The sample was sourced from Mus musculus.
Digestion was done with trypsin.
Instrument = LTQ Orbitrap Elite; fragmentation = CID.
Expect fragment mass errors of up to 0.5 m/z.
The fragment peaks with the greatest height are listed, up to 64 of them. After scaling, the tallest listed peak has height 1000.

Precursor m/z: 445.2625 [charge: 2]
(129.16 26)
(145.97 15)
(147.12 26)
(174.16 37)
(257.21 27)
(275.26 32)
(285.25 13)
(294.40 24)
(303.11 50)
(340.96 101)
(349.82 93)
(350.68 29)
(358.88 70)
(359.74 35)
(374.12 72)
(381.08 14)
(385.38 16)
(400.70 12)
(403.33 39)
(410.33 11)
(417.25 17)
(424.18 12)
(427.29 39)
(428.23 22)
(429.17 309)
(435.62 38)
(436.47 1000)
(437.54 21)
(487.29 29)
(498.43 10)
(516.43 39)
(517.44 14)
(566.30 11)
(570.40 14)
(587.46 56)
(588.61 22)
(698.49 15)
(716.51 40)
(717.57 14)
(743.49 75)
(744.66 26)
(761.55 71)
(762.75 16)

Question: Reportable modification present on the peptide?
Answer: Yes. To report: acetylation on the N-terminus.

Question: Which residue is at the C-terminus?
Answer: Lysine, i.e. K.

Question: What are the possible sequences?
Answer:
1. [+42.0106]-MEAIKKK | high, 99%

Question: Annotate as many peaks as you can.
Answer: {"y1+": 147.12, "y2+": 275.26, "y3+": 403.33, "y4+": 516.43, "y5+": 587.46, "y5++": 294.40, "y6+": 716.51, "y6++": 358.88, "b1+": 174.16, "b2+": 303.11, "b3+": 374.12, "b4+": 487.29, "b6+": 743.49, "y1-H2O+": 129.16, "y2-H2O+": 257.21, "y6-H2O++": 349.82, "prec-H2O++": 436.47, "y4+ isotope": 517.44, "y5+ isotope": 588.61, "y6+ isotope": 717.57, "b6+ isotope": 744.66}